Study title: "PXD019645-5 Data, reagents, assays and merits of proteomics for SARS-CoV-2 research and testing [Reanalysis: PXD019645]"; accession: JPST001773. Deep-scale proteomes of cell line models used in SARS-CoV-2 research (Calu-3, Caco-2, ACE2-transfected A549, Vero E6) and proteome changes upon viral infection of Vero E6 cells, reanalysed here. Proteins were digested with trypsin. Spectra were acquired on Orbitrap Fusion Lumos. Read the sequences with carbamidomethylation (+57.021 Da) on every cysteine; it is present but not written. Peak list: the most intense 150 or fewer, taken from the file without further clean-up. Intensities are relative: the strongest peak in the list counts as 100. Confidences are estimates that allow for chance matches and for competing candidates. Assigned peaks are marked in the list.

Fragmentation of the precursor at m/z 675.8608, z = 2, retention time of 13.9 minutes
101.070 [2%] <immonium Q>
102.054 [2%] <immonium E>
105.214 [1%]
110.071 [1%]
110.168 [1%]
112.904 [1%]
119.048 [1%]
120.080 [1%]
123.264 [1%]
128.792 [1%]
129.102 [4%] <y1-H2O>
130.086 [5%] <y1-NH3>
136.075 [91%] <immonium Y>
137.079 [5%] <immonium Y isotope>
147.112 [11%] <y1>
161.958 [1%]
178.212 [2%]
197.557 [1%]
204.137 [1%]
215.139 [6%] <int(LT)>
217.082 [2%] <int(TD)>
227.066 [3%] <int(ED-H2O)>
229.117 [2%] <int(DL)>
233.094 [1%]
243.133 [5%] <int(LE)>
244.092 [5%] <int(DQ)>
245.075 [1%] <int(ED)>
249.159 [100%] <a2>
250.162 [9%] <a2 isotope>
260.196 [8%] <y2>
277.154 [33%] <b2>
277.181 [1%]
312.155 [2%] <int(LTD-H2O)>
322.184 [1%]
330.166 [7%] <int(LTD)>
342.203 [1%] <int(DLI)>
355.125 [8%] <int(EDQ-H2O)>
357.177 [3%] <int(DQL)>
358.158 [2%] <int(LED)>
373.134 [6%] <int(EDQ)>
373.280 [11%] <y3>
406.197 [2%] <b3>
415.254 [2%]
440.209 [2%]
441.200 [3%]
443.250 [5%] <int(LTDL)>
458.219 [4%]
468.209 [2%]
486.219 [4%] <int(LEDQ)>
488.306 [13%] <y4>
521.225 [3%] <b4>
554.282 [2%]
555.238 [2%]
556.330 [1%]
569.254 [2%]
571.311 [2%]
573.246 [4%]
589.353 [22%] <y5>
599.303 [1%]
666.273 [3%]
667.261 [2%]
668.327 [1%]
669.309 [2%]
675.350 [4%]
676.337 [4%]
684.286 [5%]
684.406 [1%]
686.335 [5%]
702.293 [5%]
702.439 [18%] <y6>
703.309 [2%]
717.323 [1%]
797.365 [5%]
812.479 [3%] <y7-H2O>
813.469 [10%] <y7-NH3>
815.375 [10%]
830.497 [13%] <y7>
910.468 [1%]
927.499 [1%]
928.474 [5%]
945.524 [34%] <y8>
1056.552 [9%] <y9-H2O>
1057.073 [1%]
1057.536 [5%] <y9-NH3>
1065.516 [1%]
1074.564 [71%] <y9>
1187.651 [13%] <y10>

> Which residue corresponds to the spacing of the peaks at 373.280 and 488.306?
Gap of 115.026 observed, consistent with residue mass 115.027 for aspartate (D).

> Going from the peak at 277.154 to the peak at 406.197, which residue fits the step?
Observed 129.043, residue mass 129.043, matched to glutamate (E).

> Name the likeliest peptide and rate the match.
- YLEDQLTDLIK: 99%

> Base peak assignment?
The peak at m/z 249.159 is a2: the first 2 residues (YL), charge 1+, minus CO.

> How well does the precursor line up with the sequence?
The calculated m/z equals 675.8612; accordingly, the error equals -0.6 ppm.

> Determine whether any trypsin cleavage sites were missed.
Missed sites: 0.

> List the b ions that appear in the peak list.
b2, b3 and b4.